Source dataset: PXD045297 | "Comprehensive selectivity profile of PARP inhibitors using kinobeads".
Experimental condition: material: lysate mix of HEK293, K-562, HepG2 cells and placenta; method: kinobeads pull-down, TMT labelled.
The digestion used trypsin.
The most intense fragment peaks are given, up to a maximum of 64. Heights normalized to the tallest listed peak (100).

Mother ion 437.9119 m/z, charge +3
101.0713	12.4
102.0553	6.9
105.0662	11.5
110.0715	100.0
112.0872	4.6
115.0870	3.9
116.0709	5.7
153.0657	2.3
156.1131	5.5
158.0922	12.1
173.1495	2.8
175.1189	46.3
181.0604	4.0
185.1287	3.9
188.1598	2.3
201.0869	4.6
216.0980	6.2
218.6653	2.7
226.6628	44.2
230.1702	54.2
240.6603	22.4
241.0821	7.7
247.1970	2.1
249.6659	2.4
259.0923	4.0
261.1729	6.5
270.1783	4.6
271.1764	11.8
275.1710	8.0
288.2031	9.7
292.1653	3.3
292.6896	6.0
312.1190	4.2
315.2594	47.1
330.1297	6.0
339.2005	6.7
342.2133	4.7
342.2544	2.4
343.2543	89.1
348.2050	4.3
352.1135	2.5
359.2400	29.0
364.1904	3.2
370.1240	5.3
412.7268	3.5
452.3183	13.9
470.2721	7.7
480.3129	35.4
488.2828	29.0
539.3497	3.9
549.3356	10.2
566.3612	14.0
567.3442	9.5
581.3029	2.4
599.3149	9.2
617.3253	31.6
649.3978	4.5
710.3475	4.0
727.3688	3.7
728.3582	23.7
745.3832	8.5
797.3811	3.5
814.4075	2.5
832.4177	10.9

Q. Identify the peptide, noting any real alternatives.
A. [+229.1629]-IHSQEEALR (99%)

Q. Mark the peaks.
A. Imm-Q at 101.0713, Imm-E at 102.0553, Imm-H at 110.0715, Imm-R-NH3 at 112.0872, y1-NH3 at 158.0922, y1 at 175.1189, AL internal at 185.1287, EA internal at 201.0869, SQ internal at 216.0980, whole tag at 230.1702, b2^2 at 240.6603, EE-H2O internal at 241.0821, EE internal at 259.0923, y2-NH3 at 271.1764, b3-H2O^2 at 275.1710, y2 at 288.2031, EEA-H2O internal at 312.1190, a1 at 315.2594, EEA internal at 330.1297, b4-H2O^2 at 339.2005, y3-NH3 at 342.2133, b1 at 343.2543, b4^2 at 348.2050, y3 at 359.2400, y6-H2O^2 at 364.1904, b5^2 at 412.7268, a2 at 452.3183, y4-H2O at 470.2721, b2 at 480.3129, y4 at 488.2828, a3 at 539.3497, b3-H2O at 549.3356, b3 at 567.3442, y5-H2O at 599.3149, y5 at 617.3253, y6-H2O at 727.3688, y6-NH3 at 728.3582, y6 at 745.3832, y7-H2O at 814.4075, y7 at 832.4177

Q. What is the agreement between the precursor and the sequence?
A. The calculated m/z is 437.9121, so the error is -0.5 ppm.

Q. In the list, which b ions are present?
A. b1, b2, b3, b4 and b5.

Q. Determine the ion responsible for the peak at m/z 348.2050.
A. Identity of m/z 348.2050: b4^2 - the first 4 residues (IHSQ), charge 2+.